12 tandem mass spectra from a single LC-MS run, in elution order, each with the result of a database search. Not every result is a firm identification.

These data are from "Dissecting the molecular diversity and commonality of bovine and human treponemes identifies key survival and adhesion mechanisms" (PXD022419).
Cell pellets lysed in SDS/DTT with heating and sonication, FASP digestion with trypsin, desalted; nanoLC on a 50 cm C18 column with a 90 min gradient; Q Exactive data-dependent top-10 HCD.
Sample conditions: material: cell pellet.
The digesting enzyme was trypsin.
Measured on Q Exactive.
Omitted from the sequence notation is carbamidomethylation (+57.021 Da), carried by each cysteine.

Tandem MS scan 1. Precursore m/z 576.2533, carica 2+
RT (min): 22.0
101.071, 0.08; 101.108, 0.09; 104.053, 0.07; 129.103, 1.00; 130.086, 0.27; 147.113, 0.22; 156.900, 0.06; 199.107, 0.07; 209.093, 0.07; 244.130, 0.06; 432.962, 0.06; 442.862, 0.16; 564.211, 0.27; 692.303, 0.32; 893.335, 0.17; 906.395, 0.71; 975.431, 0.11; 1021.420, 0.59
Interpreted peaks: none
Candidates: not identified

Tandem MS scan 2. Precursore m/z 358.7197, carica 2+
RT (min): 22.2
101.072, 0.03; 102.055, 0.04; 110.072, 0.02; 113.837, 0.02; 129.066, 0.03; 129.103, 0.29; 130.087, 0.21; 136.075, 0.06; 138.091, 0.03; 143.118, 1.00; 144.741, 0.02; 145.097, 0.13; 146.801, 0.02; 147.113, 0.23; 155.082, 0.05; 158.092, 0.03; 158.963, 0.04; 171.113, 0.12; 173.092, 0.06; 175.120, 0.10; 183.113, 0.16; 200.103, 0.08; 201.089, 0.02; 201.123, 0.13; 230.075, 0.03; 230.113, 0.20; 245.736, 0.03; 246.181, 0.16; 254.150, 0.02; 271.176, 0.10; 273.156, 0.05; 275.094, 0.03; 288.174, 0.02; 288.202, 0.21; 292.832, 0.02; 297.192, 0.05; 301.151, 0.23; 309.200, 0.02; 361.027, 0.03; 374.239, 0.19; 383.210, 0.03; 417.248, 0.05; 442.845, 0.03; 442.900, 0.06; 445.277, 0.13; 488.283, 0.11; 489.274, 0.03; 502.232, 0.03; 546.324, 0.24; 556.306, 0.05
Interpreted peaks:
m/z 147.113: y1 +K
m/z 246.181: y2 +V
m/z 374.239: y4 +GA
m/z 445.277: y5 +A
m/z 546.324: y6 +T
m/z 171.113: b2 +GL
m/z 129.103: y1-H2O
m/z 130.087: y1-NH3
m/z 254.150: b3-H2O
m/z 143.118: a2
m/z 101.072: int. AG-CO
m/z 129.066: int. AG
m/z 145.097: int. TA-CO
m/z 155.082: int. TA-H2O
m/z 173.092: int. TA
m/z 200.103: int. AGA
m/z 230.113: int. TAG
m/z 301.151: int. TAGA
Candidates:
#1 GLTAGAVK (75%)
#2 SLAAGAVK (5%)

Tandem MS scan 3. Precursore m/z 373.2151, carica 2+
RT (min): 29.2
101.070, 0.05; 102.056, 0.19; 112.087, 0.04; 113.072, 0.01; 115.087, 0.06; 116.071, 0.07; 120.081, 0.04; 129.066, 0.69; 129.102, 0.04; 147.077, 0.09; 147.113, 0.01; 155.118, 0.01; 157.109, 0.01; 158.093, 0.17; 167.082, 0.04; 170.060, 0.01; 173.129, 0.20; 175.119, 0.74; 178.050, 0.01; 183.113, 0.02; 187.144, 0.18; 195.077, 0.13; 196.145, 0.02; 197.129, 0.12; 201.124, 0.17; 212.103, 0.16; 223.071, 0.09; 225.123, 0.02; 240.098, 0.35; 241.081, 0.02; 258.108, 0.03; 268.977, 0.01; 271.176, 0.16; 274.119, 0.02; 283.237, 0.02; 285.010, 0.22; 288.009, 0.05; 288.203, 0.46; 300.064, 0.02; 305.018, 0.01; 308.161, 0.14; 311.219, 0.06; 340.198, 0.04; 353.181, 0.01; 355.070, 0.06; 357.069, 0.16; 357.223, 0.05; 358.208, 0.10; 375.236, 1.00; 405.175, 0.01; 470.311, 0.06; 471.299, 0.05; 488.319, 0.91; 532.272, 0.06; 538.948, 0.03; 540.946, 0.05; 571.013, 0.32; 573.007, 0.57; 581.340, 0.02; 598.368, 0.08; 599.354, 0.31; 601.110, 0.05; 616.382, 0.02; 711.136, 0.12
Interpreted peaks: none
Candidates: no peptide assigned

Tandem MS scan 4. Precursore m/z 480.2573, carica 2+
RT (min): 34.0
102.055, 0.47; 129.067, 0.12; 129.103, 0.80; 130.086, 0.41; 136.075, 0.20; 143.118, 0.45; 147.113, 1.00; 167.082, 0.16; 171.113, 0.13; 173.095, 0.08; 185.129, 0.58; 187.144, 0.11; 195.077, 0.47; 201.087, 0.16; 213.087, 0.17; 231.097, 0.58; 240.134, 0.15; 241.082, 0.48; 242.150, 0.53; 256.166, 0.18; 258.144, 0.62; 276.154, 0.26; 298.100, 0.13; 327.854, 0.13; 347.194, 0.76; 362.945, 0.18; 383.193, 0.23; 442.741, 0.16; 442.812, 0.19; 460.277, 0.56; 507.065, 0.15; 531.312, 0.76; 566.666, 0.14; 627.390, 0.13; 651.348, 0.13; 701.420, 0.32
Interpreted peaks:
m/z 147.113: y1 +K
m/z 276.154: y2 +E
m/z 347.194: y3 +A
m/z 460.277: y4 +L
m/z 531.312: y5 +A
m/z 701.420: y7 +GL
m/z 129.103: y1-H2O
m/z 130.086: y1-NH3
m/z 258.144: y2-H2O
m/z 241.082: b2-H2O
m/z 298.100: b3-H2O
m/z 102.055: a1
m/z 231.097: a2
m/z 143.118: int. GL-CO
m/z 171.113: int. GL
m/z 185.129: int. LA
m/z 201.087: int. AE
m/z 242.150: int. GLA
m/z 256.166: int. ALA
Candidates:
#1 EEGLALAEK (99%)
PTMs: none
Matched intensity: 76%
Protein: Outer membrane efflux protein (HMPREF9195_01034, A0AA87TF86)
Location: 160-168
Order not fixed by the main ion series: G3-L4

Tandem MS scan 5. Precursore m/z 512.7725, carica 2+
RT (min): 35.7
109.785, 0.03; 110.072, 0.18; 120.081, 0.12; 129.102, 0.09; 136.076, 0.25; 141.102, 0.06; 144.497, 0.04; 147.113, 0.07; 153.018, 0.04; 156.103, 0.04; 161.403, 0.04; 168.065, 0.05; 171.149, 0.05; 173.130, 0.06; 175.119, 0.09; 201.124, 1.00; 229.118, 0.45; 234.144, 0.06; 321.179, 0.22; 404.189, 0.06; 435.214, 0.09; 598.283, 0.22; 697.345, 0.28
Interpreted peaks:
m/z 147.113: y1 +K
m/z 234.144: y2 +S
m/z 321.179: y3 +S
m/z 435.214: y4 +N
m/z 598.283: y5 +Y
m/z 697.345: y6 +V
m/z 229.118: b2 +DL
m/z 129.102: y1-H2O
m/z 201.124: a2
m/z 136.076: immonium Y
Candidates:
#1 DLVVYNSSK (98%)
PTMs: none
Matched intensity: 76%
Protein: Nickel ABC transporter, nickel/metallophore periplasmic binding protein (HMPREF9195_02151, A0AA87NNV4)
Location: 510-518
Order not fixed by the main ion series: D1-L2

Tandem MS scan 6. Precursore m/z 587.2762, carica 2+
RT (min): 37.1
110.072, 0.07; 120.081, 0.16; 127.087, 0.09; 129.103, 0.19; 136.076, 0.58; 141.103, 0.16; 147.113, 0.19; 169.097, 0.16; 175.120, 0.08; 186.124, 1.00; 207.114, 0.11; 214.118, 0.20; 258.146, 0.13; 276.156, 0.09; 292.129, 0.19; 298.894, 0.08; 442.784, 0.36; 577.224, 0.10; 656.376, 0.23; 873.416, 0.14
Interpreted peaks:
m/z 147.113: y1 +K
m/z 276.156: y2 +E
m/z 873.416: y7
m/z 214.118: b2 +NV
m/z 129.103: y1-H2O
m/z 258.146: y2-H2O
m/z 186.124: a2
m/z 292.129: int. SFG
m/z 120.081: immonium F
m/z 136.076: immonium Y
Candidates:
#1 NVSFGYTEEK (75%)

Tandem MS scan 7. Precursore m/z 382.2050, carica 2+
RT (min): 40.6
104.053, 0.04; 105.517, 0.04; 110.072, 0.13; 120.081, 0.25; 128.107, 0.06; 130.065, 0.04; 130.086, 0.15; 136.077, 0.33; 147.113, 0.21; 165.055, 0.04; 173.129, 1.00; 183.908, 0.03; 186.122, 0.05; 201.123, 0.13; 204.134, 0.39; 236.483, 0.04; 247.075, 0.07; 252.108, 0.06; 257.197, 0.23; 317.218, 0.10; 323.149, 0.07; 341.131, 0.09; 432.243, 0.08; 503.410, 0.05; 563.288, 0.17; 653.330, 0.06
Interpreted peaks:
m/z 147.113: y1 +K
m/z 204.134: y2 +G
m/z 317.218: y3 +I
m/z 432.243: y4 +D
m/z 563.288: y5 +M
m/z 201.123: b2 +SL
m/z 130.086: y1-NH3
m/z 186.122: y2-H2O
m/z 173.129: a2
m/z 247.075: int. MD
m/z 104.053: immonium M
Candidates:
#1 SLMDIGK (95%)
PTMs: none
Matched intensity: 61%
Protein: Auxin efflux carrier (HMPREF9195_01971, A0AA87NL34)
Location: 194-200
Order not fixed by the main ion series: S1-L2

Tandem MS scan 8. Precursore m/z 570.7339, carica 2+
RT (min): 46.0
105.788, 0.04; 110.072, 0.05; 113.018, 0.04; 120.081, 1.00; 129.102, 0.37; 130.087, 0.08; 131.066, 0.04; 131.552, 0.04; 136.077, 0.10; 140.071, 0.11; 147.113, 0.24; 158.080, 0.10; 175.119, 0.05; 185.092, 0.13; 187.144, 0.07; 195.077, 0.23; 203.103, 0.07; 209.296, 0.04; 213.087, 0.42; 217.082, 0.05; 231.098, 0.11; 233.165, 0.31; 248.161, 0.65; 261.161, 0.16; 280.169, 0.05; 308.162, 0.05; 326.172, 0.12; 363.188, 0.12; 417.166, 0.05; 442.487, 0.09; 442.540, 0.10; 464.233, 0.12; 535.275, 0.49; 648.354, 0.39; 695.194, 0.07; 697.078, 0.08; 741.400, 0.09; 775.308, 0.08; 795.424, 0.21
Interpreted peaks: none
Candidates: unassigned
Some peaks fit a peptide that may have been co-isolated: ETIFLATDTK, charge 2, m/z 569.81; its peaks: y1 147.113, b2 231.098, y2 248.161, y3 363.188, y4 464.233, y5 535.275, y6 648.354, y7 795.424

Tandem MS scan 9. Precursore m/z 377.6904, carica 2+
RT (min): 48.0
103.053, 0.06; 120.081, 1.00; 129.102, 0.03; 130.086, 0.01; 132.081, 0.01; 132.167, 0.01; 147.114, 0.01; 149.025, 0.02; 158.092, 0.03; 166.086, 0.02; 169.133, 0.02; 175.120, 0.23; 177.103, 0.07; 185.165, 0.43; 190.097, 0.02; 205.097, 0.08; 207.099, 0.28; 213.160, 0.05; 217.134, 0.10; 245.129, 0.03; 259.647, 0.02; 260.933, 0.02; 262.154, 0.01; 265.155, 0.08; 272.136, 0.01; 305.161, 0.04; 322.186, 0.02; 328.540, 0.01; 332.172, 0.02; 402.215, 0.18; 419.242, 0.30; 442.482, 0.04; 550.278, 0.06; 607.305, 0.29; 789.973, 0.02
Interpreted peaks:
m/z 147.114: y1 +K
m/z 550.278: y6
m/z 607.305: y7 +G
m/z 205.097: b2 +FG
m/z 129.102: y1-H2O
m/z 130.086: y1-NH3
m/z 177.103: a2
m/z 120.081: immonium F
Candidates:
#1 FGGTASSK (40%)

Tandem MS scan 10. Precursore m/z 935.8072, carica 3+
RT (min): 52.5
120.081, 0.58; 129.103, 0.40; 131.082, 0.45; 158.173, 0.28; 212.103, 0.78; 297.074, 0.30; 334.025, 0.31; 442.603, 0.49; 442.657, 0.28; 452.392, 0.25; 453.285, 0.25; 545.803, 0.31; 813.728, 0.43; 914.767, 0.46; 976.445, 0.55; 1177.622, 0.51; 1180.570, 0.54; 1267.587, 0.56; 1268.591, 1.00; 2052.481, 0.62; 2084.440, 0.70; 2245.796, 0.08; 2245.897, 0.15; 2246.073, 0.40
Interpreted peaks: none
Candidates: no reliable match

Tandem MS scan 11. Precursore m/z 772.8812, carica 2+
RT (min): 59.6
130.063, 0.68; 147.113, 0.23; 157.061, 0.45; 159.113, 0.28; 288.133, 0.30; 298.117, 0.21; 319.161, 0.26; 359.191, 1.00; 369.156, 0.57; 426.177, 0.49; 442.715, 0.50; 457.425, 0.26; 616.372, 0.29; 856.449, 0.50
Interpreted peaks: none
Candidates: no reliable match

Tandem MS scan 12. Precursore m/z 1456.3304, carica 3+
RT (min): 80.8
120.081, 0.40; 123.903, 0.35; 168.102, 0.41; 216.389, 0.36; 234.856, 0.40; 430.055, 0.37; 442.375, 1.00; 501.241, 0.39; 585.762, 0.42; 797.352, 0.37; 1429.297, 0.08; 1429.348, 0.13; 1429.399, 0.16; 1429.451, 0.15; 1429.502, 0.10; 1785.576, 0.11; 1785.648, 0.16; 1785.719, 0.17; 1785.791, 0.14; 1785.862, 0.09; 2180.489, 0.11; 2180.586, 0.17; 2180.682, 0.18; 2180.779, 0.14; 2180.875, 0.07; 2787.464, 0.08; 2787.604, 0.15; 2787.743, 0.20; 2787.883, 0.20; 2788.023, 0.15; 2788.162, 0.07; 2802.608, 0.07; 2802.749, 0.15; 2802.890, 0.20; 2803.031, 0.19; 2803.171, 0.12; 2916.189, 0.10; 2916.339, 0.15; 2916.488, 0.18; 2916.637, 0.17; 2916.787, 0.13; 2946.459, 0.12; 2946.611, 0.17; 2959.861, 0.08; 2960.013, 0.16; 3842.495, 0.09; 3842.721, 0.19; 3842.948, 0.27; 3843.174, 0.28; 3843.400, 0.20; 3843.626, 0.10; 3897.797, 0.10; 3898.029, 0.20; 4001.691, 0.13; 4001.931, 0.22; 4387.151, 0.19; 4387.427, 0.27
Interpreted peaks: none
Candidates: no reliable match